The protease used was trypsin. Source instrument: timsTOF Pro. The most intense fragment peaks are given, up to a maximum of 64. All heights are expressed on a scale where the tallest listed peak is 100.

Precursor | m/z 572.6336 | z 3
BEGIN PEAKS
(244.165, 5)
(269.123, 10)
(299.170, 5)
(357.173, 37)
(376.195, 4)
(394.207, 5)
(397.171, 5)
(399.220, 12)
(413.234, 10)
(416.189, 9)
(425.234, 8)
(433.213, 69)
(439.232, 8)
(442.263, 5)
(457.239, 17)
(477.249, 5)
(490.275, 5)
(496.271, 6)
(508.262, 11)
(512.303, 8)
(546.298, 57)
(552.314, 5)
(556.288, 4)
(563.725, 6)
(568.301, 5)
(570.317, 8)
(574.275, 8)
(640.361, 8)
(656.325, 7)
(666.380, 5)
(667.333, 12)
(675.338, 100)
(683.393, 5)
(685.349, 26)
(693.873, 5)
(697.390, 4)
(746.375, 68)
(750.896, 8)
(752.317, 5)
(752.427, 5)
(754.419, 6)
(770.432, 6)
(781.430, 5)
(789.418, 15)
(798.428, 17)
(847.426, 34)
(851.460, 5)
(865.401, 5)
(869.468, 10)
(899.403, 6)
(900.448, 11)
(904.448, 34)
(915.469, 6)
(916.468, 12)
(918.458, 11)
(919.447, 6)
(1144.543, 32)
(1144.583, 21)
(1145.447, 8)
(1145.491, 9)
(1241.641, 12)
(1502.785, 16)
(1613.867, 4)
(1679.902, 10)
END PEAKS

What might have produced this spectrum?
GTQAVLDLATAEIGNSR
Match confidence: 0.99

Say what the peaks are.
269.123: b3-H2O; 299.170: int(QAV); 376.195: y3; 399.220: int(AVLD); 413.234: int(LDLA); 416.189: y4-NH3; 433.213: y4; 439.232: b5-H2O; 457.239: b5; 546.298: y5; 552.314: b6-H2O; 570.317: b6; 667.333: b7-H2O; 675.338: y6; 685.349: b7; 746.375: y7; 770.432: a8; 798.428: b8; 847.426: y8; 851.460: b9-H2O; 869.468: b9; 900.448: y9-H2O; 918.458: y9; 1241.641: y12-H2O
Apparently also in the isolation window: AGIDIDAFAPR (2+, m/z 573.30): 357.173: b4; 490.275: y4; 656.325: b7; 789.418: y7; 904.448: y8